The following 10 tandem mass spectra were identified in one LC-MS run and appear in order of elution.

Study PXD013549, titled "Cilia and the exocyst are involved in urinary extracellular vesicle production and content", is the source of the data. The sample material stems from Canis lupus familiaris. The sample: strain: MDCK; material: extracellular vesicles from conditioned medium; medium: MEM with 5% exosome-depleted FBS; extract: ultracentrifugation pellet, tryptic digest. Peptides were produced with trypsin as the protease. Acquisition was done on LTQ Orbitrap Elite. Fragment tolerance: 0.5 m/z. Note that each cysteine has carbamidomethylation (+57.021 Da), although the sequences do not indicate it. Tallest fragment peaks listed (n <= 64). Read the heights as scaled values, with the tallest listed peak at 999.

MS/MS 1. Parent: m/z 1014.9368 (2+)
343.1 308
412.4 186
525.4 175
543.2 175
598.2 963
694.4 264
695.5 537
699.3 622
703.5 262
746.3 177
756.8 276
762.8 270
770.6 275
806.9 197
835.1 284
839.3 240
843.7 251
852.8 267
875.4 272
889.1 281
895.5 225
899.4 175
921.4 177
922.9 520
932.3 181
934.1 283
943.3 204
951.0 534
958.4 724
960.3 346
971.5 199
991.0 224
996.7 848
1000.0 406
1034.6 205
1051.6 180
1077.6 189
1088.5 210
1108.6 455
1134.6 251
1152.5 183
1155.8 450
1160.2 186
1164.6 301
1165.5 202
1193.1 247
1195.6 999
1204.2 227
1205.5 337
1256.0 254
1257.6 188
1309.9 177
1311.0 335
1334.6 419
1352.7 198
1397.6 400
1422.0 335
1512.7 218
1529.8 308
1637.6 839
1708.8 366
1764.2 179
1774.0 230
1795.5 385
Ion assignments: y7 695.5 | y9 +AE 895.5 | y10 +R 1051.6 | y11 +G 1108.6 | y12 +S 1195.6 | y12^2 598.2 | y13 +D 1311.0 | y14 +S 1397.6 | y14^2 699.3 | y15 +D 1512.7 | y15^2 756.8 | y18 +SSS 1774.0 | y19^2 +A 922.9 | y20^2 +A 958.4 | b4 343.1 | b10 921.4 | b12 +GR 1134.6 | b13 +A 1205.5 | b14 +E 1334.6 | b17 +SSE 1637.6 | b18 +A 1708.8 | y10-NH3 1034.6 | b5-H2O 412.4 | b11-H2O 960.3
Candidate: [Acetyl]-AAASSSDSDSGRAESSEASSK
Reliability: very high

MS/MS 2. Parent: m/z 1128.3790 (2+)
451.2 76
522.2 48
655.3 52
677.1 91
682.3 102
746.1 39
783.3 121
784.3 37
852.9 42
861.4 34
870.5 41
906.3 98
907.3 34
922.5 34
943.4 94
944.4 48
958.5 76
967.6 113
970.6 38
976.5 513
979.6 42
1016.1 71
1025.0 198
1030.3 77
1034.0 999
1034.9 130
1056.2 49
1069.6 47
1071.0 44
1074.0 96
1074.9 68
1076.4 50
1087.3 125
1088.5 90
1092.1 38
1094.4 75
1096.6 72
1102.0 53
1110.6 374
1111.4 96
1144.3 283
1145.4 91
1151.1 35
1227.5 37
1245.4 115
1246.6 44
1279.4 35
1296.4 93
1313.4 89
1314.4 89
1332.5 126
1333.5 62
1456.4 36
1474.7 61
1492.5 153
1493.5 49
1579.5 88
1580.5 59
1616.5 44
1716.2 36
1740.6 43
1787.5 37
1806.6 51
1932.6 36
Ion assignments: y4 451.2 | y5 +A 522.2 | y6 +C 682.3 | y7 +T 783.3 | y8 +C 943.4 | y9 +S 1030.3 | y10 +G 1087.3 | y11 +G 1144.3 | y12 +T 1245.4 | y13 +S 1332.5 | y14 +C 1492.5 | y15 +S 1579.5 | y16^2 +C 870.5 | y18^2 +PD 976.5 | y19^2 +D 1034.0 | b5 677.1 | b12 1313.4 | y12-H2O 1227.5 | y13-H2O 1314.4 | y16-H2O^2 861.4 | y19-H2O^2 1025.0 | b6-H2O 746.1 | b7-H2O 906.3 | b9-H2O 1094.4 | b13-NH3 1456.4 | b16-H2O 1787.5 | b18-NH3 1932.6 | y7 isotope 784.3 | b7-H2O isotope 907.3 | y8 isotope 944.4 | y10 isotope 1088.5 | y11 isotope 1145.4 | y12 isotope 1246.6 | y13 isotope 1333.5 | y14 isotope 1493.5 | y15 isotope 1580.5
Candidate: [Acetyl]-M[Oxidation]DPDCSCSTGGSCTCAGSCK
Reliability: very high

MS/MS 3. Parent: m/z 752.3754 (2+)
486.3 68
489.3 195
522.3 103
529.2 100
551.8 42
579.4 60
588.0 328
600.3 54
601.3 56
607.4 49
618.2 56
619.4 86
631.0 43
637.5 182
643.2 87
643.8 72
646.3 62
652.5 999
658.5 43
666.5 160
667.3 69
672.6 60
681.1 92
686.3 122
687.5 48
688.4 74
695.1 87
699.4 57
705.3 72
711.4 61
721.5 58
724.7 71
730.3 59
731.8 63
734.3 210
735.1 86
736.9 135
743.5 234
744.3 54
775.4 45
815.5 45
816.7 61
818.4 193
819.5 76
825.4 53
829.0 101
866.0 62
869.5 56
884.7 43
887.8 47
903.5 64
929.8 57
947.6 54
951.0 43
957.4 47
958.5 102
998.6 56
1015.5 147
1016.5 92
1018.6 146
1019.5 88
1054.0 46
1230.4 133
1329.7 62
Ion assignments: y4 489.3 | y5 +E 618.2 | y6 +S 705.3 | y7 +L 818.4 | y8 +E 947.6 | y9 +A 1018.6 | y10^2 +R 588.0 | y11^2 +E 652.5 | b4 486.3 | b6 +AE 686.3 | b9 +LSE 1015.5 | b11 +SQ 1230.4 | b12 +V 1329.7 | y5-H2O 600.3 | y5-NH3 601.3 | y6-NH3 688.4 | b8-NH3 869.5 | a5 529.2 | p-H2O^2 743.5 | y7 isotope 819.5 | b9 isotope 1016.5 | y9 isotope 1019.5
Candidate: AEERAELSESQVR
Reliability: very high

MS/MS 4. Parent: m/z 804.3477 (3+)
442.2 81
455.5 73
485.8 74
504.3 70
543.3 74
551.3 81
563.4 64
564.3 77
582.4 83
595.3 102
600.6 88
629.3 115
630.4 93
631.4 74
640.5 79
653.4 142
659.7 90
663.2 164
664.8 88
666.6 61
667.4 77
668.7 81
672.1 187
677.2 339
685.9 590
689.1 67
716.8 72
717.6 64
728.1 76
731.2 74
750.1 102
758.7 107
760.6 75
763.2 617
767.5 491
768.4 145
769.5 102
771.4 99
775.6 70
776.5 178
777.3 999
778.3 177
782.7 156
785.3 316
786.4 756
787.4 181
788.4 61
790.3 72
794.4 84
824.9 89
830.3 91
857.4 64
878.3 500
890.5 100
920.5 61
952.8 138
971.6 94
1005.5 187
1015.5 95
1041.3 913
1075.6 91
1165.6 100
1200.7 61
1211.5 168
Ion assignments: y4 551.3 | y6 +PD 763.2 | y7 +D 878.3 | y8 +Y 1041.3 | y10 +GL 1211.5 | b6 582.4 | b8 +FQ 857.4 | b9 +N 971.6 | b10^2 +N 543.3 | b12^2 +DG 629.3 | b13^2 +L 685.9 | b14^2 +Y 767.5 | b15^2 +D 824.9 | b6-H2O 564.3
Candidate: ARPEGAFQNNDGLYDPDCDEK
Reliability: very high

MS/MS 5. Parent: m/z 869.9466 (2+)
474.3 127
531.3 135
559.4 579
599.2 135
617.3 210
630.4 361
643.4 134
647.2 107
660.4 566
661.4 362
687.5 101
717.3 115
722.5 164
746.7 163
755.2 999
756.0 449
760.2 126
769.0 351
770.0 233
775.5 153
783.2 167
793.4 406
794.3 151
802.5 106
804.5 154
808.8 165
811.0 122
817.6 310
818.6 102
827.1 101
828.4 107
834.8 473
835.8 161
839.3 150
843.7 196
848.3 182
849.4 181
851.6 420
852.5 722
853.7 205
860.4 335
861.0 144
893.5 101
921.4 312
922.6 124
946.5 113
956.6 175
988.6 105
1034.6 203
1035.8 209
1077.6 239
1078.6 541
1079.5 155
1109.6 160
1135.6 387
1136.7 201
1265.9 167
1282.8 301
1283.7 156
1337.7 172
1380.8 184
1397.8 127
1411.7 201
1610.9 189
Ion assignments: y4 474.3 | y6 +GV 630.4 | y7 +Y 793.4 | y8 +Q 921.4 | y9 +L 1034.6 | y10 +T 1135.6 | y11 +F 1282.8 | y12 +E 1411.7 | y14 +AQ 1610.9 | b8 946.5 | b9 +Y 1109.6 | b12 +GVD 1380.8 | b13^2 +R 769.0 | b14^2 +P 817.6 | p-H2O^2 861.0 | y7 isotope 794.3 | y8 isotope 922.6 | y10 isotope 1136.7 | y11 isotope 1283.7
Candidate: KAQEFTLQYGVDRPS
Reliability: very high

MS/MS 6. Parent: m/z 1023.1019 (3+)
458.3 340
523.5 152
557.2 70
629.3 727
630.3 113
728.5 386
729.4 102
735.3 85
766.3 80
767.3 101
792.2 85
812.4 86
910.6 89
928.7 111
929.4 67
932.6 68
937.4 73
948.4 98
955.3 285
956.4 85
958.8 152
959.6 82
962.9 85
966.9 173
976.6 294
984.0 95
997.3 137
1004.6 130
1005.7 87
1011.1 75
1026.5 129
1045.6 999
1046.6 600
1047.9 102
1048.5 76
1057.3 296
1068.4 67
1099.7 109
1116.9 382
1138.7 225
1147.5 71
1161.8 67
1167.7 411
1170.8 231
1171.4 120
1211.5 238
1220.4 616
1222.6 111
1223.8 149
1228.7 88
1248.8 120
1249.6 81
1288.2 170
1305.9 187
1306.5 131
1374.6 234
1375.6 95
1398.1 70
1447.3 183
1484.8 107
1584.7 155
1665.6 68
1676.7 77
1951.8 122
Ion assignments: y4 458.3 | y6 +GN 629.3 | y7 +V 728.5 | y9 +GY 948.4 | y10 +P 1045.6 | y10^2 523.5 | y14^2 767.3 | y16^2 +YC 928.7 | y19^2 +AGQ 1057.3 | y20^2 +Y 1138.7 | y22^2 +LG 1223.8 | y23^2 +E 1288.2 | b6 735.3 | b7 +G 792.2 | b8 +Y 955.3 | b9 +A 1026.5 | b11 +GQ 1211.5 | b12 +Y 1374.6 | b16 1951.8 | b16^2 976.6 | b20^2 1170.8 | b21^2 +V 1220.4 | b22^2 +G 1248.8 | b23^2 +N 1305.9 | b26^2 +PSV 1447.3 | y15-NH3 1676.7 | y17-H2O^2 984.0 | b8-H2O 937.4 | y6 isotope 630.3 | y7 isotope 729.4 | b8 isotope 956.4 | y10 isotope 1046.6 | b12 isotope 1375.6
Candidate: CTACELGYAGQYCEQCAPGYVGNPSVR
Reliability: very high

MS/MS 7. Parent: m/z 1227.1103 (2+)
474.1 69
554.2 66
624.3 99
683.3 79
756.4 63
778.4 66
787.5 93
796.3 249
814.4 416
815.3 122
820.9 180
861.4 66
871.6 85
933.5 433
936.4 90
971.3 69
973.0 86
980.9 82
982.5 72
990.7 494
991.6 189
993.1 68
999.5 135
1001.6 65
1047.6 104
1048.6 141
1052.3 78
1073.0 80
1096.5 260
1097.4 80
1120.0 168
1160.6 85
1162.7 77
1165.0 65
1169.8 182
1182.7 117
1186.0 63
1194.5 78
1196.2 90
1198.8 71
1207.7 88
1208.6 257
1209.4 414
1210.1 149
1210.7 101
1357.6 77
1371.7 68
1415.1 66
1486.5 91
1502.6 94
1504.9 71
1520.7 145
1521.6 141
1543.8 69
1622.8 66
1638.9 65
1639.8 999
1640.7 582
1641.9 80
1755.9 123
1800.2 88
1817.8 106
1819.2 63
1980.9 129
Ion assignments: y9 933.5 | y10 +Y 1096.5 | y12 +FQ 1371.7 | y15 +PGN 1639.8 | y15^2 820.9 | y18^2 +PKD 990.7 | y21^2 +TGT 1120.0 | y22^2 +V 1169.8 | b5 474.1 | b8 +PKD 814.4 | b13 1357.6 | b14 +Y 1520.7 | b17 +PAE 1817.8 | y11-NH3 1207.7 | y15-NH3 1622.8 | y22-H2O^2 1160.6 | b6-NH3 554.2 | b8-H2O 796.3 | b8 isotope 815.3 | y10 isotope 1097.4 | b14 isotope 1521.6 | y15 isotope 1640.7
Candidate: DVTGTPKDPGNFQYPAEAALAYK
Reliability: high

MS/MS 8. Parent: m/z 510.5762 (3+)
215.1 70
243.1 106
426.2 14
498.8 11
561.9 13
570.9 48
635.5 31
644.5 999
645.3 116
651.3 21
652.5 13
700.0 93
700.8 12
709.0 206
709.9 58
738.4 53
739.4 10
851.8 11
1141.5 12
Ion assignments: y5 651.3 | y6 +S 738.4 | y9^2 +ECL 570.9 | y10^2 +F 644.5 | y11^2 +E 709.0 | b2 +IE 243.1 | y10-H2O^2 635.5 | y11-H2O^2 700.0 | a2 215.1 | y6 isotope 739.4
Candidate: IEFECLSGFYHK
Reliability: very high

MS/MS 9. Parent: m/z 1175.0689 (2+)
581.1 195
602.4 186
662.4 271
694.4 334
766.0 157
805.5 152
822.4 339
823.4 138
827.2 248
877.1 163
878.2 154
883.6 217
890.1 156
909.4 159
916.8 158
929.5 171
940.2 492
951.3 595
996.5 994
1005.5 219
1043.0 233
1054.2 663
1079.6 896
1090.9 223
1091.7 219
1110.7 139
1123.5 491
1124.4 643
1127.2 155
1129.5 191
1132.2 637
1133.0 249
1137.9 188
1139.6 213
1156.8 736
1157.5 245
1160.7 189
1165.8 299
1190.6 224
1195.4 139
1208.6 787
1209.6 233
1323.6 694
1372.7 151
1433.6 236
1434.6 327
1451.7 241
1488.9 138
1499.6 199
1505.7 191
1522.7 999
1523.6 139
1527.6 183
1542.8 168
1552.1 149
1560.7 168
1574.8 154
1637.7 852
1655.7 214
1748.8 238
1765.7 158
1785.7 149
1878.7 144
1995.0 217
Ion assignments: y4 581.1 | y5 +L 694.4 | y6 +Q 822.4 | y7 +E 951.3 | y8 +K 1079.6 | y9 +E 1208.6 | y10 +D 1323.6 | y10^2 662.4 | y11 +Q 1451.7 | y12 +A 1522.7 | y13 +D 1637.7 | y14 +Q 1765.7 | y14^2 883.6 | y15^2 +L 940.2 | y16^2 +L 996.5 | y17^2 +D 1054.2 | b13 1527.6 | b14 +Q 1655.7 | y9-H2O 1190.6 | y11-H2O 1433.6 | y11-NH3 1434.6 | y12-NH3 1505.7 | y14-NH3 1748.8 | b10-H2O 1123.5 | b17-NH3 1995.0 | y6 isotope 823.4 | y9 isotope 1209.6 | y12 isotope 1523.6
Candidate: LEDLLQDAQDEKEQLNEYR
Reliability: very high

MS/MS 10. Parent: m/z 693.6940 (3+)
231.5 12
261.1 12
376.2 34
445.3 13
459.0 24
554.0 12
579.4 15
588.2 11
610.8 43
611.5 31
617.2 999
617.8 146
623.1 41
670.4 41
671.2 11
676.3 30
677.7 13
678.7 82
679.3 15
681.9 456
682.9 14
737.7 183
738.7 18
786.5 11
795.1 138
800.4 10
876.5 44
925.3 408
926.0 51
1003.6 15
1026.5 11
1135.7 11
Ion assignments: y8^2 459.0 | y11^2 +SLQ 623.1 | y13^2 +TQ 737.7 | y14^2 +D 795.1 | y15^2 +Y 876.5 | y16^2 +P 925.3 | y16^3 617.2 | y12-NH3^2 678.7
Candidate: ETPYDTQSLQNALKETLK
Reliability: high